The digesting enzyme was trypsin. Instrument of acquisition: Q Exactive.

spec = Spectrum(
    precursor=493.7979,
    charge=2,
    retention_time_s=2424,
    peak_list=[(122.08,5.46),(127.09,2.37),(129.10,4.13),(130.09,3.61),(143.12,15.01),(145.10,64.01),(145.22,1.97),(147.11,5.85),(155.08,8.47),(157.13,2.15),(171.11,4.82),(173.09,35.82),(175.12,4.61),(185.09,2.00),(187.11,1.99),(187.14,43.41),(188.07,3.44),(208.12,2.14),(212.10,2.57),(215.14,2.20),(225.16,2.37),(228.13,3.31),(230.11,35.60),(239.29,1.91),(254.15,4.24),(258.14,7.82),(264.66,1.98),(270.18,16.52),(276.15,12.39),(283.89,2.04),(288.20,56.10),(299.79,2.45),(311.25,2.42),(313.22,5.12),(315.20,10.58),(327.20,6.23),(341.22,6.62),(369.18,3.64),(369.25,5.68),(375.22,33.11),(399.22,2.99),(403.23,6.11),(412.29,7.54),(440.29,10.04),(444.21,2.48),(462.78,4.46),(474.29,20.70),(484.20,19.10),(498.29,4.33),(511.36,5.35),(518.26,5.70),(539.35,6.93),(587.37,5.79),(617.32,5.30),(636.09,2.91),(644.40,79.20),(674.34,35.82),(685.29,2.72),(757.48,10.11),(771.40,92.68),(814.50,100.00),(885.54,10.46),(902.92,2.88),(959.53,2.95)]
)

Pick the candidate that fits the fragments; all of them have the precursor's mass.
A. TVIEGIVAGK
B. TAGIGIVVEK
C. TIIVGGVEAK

TAGIGIVVEK (B). Matched b and y fragment ions: 2 for A, 11 for B and 3 for C.

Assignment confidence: confident, 99%
Explained peaks:
814.50,y8
644.40,y6
145.10,a2
173.09,b2
230.11,b3
375.22,y3
474.29,y4
270.18,internal-GIV
143.12,internal-GI-CO
276.15,y2
885.54,y9
757.48,y7
155.08,b2-H2O
258.14,y2-H2O
341.22,internal-GIGI
147.11,y1
587.37,y5
369.25,internal-GIVV
171.11,internal-GI
129.10,y1-H2O
130.09,y1-NH3
228.13,internal-GIG
212.10,b3-H2O